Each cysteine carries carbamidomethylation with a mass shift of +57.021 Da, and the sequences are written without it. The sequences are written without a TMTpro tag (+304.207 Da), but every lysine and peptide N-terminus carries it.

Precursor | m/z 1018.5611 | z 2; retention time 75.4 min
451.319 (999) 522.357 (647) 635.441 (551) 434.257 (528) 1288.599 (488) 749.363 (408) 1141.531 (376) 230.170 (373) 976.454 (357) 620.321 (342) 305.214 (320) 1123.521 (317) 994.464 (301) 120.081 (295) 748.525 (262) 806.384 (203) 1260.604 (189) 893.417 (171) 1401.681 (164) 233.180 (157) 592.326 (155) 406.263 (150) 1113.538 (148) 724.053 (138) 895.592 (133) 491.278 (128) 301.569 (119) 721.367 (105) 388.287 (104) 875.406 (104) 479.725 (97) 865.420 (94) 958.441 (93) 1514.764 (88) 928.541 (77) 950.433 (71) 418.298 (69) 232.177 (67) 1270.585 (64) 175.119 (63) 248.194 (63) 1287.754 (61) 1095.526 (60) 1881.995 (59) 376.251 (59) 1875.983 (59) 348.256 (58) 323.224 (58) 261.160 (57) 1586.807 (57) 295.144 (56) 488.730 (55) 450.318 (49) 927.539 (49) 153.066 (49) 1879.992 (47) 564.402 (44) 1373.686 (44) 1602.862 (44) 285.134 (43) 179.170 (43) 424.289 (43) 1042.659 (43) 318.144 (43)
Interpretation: EGEEGSTFFILAK, probability 99%
Mods: only the fixed ones | Calculated monoisotopic mass: 2035.1123 Da | Matched intensity: 78% | Bonds covered: 12 of 12 | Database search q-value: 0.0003 | Species: Rattus norvegicus | Observed mass: 2035.108 Da
Assigned peaks:
451.319 (999)[y1] 522.357 (647)[y2] 635.441 (551)[y3] 434.257 (528)[b1] 1288.599 (488)[b9] 749.363 (408)[b4] 1141.531 (376)[b8] 230.170 (373)[none] 976.454 (357)[b7-18] 620.321 (342)[b3] 305.214 (320)[whole tag] 1123.521 (317)[b8-18] 994.464 (301)[b7] 120.081 (295)[immonium F] 748.525 (262)[y4] 806.384 (203)[b5] 1260.604 (189)[a9] 893.417 (171)[b6] 1401.681 (164)[b10] 233.180 (157)[none] 592.326 (155)[a3] 406.263 (150)[a1] 1113.538 (148)[a8] 724.053 (138)[none] 895.592 (133)[y5] 491.278 (128)[b2] 301.569 (119)[none] 721.367 (105)[a4] 388.287 (104)[none] 875.406 (104)[b6-18] 479.725 (97)[none] 865.420 (94)[a6] 958.441 (93)[none] 1514.764 (88)[b11] 928.541 (77)[none] 950.433 (71)[none] 418.298 (69)[none] 232.177 (67)[none] 1270.585 (64)[b9-18] 175.119 (63)[none] 248.194 (63)[none] 1287.754 (61)[y9] 1095.526 (60)[none] 1881.995 (59)[none] 376.251 (59)[none] 1875.983 (59)[none] 348.256 (58)[none] 323.224 (58)[none] 261.160 (57)[internal-FI] 1586.807 (57)[none] 295.144 (56)[internal-FF] 488.730 (55)[none] 450.318 (49)[none] 927.539 (49)[none] 153.066 (49)[none] 1879.992 (47)[none] 564.402 (44)[none] 1373.686 (44)[a10] 1602.862 (44)[y12] 285.134 (43)[none] 179.170 (43)[none] 424.289 (43)[none] 1042.659 (43)[y6] 318.144 (43)[none]

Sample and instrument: Sampled organism(s): Rattus norvegicus. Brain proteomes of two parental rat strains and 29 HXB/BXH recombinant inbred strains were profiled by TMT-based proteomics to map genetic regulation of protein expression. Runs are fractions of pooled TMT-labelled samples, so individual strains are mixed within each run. Conditions of this sample: material: whole brain. Proteolysis was carried out with trypsin. Run on Orbitrap Fusion, fragmented with HCD.